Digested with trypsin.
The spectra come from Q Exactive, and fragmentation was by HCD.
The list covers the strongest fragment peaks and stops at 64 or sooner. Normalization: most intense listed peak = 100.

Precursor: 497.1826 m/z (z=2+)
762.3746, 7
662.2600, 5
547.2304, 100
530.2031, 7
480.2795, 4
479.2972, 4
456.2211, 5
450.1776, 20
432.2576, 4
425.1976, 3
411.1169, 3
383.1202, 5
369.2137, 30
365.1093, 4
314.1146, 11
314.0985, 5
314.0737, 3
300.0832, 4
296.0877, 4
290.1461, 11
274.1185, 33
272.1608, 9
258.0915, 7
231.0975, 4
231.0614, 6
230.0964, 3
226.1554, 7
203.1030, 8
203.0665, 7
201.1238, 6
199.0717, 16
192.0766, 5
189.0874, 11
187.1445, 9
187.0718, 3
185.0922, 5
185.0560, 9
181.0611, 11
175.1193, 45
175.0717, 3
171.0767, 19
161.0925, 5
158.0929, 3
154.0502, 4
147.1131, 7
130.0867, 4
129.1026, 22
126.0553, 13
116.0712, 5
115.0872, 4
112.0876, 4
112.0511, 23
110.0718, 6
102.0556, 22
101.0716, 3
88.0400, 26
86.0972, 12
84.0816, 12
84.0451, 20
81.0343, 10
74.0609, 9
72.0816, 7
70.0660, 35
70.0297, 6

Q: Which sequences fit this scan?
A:
1. ESDDPC[Carbamidomethyl]DR (very high, 99%)

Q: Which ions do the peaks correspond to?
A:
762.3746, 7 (none)
662.2600, 5 (y5)
547.2304, 100 (y4)
530.2031, 7 (y4-17)
480.2795, 4 (none)
479.2972, 4 (none)
456.2211, 5 (none)
450.1776, 20 (y3)
432.2576, 4 (none)
425.1976, 3 (none)
411.1169, 3 (none)
383.1202, 5 (none)
369.2137, 30 (none)
365.1093, 4 (none)
314.1146, 11 (none)
314.0985, 5 (b3-18)
314.0737, 3 (none)
300.0832, 4 (none)
296.0877, 4 (none)
290.1461, 11 (y2)
274.1185, 33 (y4(2+))
272.1608, 9 (none)
258.0915, 7 (internal PC[Carbamidomethyl])
231.0975, 4 (none)
231.0614, 6 (internal DD)
230.0964, 3 (internal PC[Carbamidomethyl]-28)
226.1554, 7 (none)
203.1030, 8 (none)
203.0665, 7 (internal SD)
201.1238, 6 (none)
199.0717, 16 (b2-18)
192.0766, 5 (none)
189.0874, 11 (a2)
187.1445, 9 (none)
187.0718, 3 (none)
185.0922, 5 (none)
185.0560, 9 (internal SD-18)
181.0611, 11 (none)
175.1193, 45 (y1)
175.0717, 3 (internal SD-28)
171.0767, 19 (none)
161.0925, 5 (none)
158.0929, 3 (y1-17)
154.0502, 4 (none)
147.1131, 7 (none)
130.0867, 4 (none)
129.1026, 22 (none)
126.0553, 13 (none)
116.0712, 5 (none)
115.0872, 4 (none)
112.0876, 4 (Imm-R-17)
112.0511, 23 (none)
110.0718, 6 (none)
102.0556, 22 (a1)
101.0716, 3 (none)
88.0400, 26 (Imm-D)
86.0972, 12 (none)
84.0816, 12 (none)
84.0451, 20 (Imm-E-18)
81.0343, 10 (none)
74.0609, 9 (none)
72.0816, 7 (none)
70.0660, 35 (Imm-P)
70.0297, 6 (none)

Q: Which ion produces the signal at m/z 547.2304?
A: m/z 547.2304 is due to y4, that is, the last 4 residues (PCDR), charge 1+.